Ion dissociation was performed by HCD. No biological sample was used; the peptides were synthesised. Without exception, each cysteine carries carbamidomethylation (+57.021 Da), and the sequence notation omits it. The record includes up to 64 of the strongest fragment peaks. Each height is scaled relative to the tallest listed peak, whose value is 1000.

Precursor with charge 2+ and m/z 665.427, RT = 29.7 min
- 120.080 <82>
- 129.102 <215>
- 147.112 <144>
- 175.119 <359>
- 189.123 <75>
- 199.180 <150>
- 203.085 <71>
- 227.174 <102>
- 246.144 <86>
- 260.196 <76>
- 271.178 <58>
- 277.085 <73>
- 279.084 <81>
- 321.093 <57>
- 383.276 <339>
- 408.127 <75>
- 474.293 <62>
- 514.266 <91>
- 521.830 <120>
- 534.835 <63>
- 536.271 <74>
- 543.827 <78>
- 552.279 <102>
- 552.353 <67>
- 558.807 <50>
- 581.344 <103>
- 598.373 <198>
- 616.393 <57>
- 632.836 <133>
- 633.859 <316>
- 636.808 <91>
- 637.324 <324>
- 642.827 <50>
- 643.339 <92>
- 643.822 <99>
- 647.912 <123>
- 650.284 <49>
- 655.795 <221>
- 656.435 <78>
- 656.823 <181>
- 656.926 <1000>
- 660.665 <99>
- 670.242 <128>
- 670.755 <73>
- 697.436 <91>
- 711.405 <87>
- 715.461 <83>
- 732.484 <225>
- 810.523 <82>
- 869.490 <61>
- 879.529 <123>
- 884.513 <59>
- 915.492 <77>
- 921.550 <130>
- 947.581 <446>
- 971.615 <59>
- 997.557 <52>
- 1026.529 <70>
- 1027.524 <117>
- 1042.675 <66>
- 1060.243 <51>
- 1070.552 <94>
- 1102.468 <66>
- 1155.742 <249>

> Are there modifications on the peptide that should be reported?
No, there is none to report.

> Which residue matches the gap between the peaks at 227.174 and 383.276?
Delta = 156.102; match: arginine (R) (residue mass 156.101).

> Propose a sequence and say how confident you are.
1. LLRHLVPAAALR (prob. 99%)

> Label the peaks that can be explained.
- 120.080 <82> ?
- 129.102 <215> ?
- 147.112 <144> ?
- 175.119 <359> y1
- 189.123 <75> ?
- 199.180 <150> a2
- 203.085 <71> ?
- 227.174 <102> b2
- 246.144 <86> ?
- 260.196 <76> ?
- 271.178 <58> y2-NH3
- 277.085 <73> ?
- 279.084 <81> ?
- 321.093 <57> ?
- 383.276 <339> b3
- 408.127 <75> ?
- 474.293 <62> y9 2+
- 514.266 <91> ?
- 521.830 <120> b10 2+
- 534.835 <63> ?
- 536.271 <74> ?
- 543.827 <78> y10-NH3 2+
- 552.279 <102> ?
- 552.353 <67> y10 2+
- 558.807 <50> ?
- 581.344 <103> y6-NH3
- 598.373 <198> y6
- 616.393 <57> b5-NH3
- 632.836 <133> ?
- 633.859 <316> ?
- 636.808 <91> ?
- 637.324 <324> ?
- 642.827 <50> ?
- 643.339 <92> ?
- 643.822 <99> ?
- 647.912 <123> ?
- 650.284 <49> ?
- 655.795 <221> ?
- 656.435 <78> precursor-H2O 2+
- 656.823 <181> ?
- 656.926 <1000> precursor-NH3 2+
- 660.665 <99> ?
- 670.242 <128> ?
- 670.755 <73> ?
- 697.436 <91> y7
- 711.405 <87> ?
- 715.461 <83> b6-NH3
- 732.484 <225> b6
- 810.523 <82> y8
- 869.490 <61> ?
- 879.529 <123> ?
- 884.513 <59> ?
- 915.492 <77> ?
- 921.550 <130> ?
- 947.581 <446> y9
- 971.615 <59> b9
- 997.557 <52> ?
- 1026.529 <70> ?
- 1027.524 <117> ?
- 1042.675 <66> ?
- 1060.243 <51> ?
- 1070.552 <94> ?
- 1102.468 <66> ?
- 1155.742 <249> b11

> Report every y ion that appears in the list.
y1, y6, y7, y8, y9 and y10.

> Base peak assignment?
The signal at m/z 656.926 corresponds to precursor-NH3 2+, namely the whole peptide after loss of ammonia.